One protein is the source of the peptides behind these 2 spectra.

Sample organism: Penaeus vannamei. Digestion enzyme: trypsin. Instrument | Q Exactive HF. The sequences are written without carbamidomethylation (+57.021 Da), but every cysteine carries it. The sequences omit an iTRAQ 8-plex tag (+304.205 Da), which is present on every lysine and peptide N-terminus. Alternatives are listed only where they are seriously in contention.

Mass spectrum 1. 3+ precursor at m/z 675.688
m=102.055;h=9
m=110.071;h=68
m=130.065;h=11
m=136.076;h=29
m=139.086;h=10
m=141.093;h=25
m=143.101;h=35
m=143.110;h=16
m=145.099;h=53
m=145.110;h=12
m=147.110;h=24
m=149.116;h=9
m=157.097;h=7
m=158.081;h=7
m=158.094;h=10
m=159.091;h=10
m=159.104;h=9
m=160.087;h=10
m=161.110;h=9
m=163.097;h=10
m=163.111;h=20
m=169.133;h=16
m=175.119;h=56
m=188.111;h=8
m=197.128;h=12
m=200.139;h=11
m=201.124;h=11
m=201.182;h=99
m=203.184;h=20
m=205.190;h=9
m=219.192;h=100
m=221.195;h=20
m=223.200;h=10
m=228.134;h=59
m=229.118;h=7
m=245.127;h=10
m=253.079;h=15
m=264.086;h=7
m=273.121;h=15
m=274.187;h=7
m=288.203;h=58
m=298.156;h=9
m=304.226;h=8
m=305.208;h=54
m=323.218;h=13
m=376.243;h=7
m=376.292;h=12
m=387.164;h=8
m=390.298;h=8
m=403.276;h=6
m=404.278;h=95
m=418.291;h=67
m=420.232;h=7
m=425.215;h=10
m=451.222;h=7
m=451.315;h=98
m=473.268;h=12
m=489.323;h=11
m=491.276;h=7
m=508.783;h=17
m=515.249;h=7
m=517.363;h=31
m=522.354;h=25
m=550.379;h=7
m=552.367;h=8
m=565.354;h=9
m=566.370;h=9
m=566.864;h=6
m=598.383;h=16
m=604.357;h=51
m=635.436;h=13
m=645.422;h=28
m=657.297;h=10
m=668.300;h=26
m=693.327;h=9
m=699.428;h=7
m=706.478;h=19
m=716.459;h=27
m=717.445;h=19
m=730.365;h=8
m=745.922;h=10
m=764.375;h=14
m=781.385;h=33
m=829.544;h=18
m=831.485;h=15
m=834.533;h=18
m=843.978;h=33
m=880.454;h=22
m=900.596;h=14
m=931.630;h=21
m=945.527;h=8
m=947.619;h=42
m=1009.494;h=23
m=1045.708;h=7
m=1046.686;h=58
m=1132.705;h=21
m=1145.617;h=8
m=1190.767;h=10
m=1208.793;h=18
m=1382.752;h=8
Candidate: LADINNAEVINESYR
P(correct): 0.99
Labelled peaks:
102.055 → imm(E)
136.076 → imm(Y)
158.094 → y1-NH3
175.119 → y1
390.298 → a1
418.291 → b1
425.215 → y3
604.357 → b3
668.300 → y5
699.428 → b4-H2O
717.445 → b4
781.385 → y6
831.485 → b5
880.454 → y7
945.527 → b6
1009.494 → y8
1145.617 → b8

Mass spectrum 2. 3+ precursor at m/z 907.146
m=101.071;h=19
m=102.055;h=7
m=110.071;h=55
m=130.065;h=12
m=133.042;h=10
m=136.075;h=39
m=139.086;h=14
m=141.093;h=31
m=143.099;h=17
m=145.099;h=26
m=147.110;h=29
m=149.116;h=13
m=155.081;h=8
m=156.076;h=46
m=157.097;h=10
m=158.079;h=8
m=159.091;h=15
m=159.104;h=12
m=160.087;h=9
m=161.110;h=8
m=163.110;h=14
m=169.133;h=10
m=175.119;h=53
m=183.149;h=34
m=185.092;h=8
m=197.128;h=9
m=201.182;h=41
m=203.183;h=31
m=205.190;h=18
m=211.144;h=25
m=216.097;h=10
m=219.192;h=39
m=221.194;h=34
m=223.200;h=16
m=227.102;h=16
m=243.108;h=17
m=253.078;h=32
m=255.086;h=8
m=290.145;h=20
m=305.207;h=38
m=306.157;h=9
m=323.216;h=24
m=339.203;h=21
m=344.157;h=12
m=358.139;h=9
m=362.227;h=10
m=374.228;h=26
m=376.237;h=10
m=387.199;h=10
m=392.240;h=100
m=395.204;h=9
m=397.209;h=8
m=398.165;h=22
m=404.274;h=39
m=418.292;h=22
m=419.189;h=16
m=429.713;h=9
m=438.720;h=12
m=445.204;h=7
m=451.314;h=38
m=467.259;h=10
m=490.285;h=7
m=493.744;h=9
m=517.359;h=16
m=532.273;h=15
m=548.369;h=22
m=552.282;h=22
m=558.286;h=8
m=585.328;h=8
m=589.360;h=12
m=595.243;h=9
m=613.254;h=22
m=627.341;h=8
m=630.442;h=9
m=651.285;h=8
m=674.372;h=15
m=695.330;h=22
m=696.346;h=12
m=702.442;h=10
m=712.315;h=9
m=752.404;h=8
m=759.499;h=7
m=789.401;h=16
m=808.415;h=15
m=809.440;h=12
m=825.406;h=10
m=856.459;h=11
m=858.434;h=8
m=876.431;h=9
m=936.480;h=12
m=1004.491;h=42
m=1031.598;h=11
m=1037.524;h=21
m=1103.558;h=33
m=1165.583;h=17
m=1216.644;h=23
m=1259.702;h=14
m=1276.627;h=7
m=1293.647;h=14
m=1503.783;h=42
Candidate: SPGQDSQVLPLQQTQLYIEDR
P(correct): 0.99
Labelled peaks:
101.071 → imm(Q)
102.055 → imm(E)
136.075 → imm(Y)
175.119 → y1
290.145 → y2
339.203 → PLQ internal
392.240 → b1
398.165 → PGQD internal
419.189 → y3
467.259 → PLQQ internal
532.273 → y4
613.254 → PGQDSQ internal
674.372 → b4
695.330 → y5
752.404 → y12²⁺
789.401 → b5
808.415 → y6
858.434 → b6-H2O
876.431 → b6
936.480 → y7
1004.491 → b7
1037.524 → y8
1103.558 → b8
1165.583 → y9
1216.644 → b9
1276.627 → y10-NH3
1293.647 → y10
1503.783 → y12

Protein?
Palmitoyl-protein thioesterase 1 (C7M84_011269, A0A423T1T1).

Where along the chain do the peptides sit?
LADINNAEVINESYR (69-83), SPGQDSQVLPLQQTQLYIEDR (115-135).

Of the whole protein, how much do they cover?
They cover 36 of 174 residues (21%).